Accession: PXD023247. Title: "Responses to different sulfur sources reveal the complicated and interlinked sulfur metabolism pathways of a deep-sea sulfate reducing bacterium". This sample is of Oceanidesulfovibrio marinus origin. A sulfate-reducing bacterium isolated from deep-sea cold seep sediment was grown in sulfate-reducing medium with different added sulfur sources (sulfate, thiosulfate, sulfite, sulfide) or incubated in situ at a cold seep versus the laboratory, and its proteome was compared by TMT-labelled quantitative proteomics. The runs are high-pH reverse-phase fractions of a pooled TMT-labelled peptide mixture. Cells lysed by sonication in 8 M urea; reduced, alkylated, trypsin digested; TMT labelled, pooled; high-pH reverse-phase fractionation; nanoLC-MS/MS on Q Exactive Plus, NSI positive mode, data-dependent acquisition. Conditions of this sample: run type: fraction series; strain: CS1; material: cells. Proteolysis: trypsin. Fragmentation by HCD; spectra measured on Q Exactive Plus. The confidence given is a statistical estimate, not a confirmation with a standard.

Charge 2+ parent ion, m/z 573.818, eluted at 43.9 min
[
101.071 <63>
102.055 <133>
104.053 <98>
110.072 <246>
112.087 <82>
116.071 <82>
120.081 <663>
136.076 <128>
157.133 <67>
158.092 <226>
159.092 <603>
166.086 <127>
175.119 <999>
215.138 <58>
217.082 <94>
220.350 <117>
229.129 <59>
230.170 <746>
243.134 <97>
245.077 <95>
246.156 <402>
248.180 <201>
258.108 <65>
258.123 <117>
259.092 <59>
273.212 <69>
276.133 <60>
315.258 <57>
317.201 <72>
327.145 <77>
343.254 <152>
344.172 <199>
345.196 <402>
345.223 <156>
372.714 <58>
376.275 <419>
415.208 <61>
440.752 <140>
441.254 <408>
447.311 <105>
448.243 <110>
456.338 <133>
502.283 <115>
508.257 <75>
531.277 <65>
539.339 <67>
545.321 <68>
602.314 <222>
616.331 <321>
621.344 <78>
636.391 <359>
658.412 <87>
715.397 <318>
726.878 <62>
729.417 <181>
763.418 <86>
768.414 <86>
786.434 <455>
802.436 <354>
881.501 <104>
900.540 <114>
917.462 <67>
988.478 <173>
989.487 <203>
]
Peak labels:
immonium R-NH3: 112.087
y1-NH3: 158.092
immonium W: 159.092
y1: 175.119
tag ion: 230.170
a1: 317.201
y2-NH3: 344.172
b1: 345.196
y3-NH3: 415.208
b2: 531.277
y4: 545.321
b3: 602.314
b4: 715.397
b5: 786.434
y6: 802.436
Assignment: [TMT6plex]-DWALAWR
Confidence: 99%
Not ruled out: none close
PTMs: a TMT 6/10/11-plex tag on the N-terminus; Molecular formula: C52[13C]4H80N13[15N]O12; Calculated mass: 1145.6185 Da; Matched intensity: 41%; Backbone bonds with an ion: 6 of 6; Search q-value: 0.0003; Measured neutral mass: 1145.621 Da; Order not fixed by the main ion series: none